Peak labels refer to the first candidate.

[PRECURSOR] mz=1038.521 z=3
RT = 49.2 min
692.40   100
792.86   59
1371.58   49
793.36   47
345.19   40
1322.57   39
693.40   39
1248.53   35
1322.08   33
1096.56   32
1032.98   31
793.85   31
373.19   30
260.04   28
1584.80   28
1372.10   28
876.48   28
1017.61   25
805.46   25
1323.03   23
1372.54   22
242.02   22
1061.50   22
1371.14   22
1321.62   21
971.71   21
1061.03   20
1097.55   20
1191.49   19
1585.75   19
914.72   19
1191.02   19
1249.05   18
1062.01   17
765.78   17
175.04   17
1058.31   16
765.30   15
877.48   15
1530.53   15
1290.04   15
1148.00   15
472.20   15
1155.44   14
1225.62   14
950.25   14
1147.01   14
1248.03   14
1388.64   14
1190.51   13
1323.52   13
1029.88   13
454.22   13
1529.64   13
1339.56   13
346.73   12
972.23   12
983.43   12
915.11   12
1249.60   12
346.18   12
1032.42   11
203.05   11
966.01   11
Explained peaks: no ion series assigned
Leading candidate: no reliable match

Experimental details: Proteolytic enzyme: trypsin. Source instrument: Orbitrap Fusion. Fragment masses are of low resolution, good to about 0.5 m/z.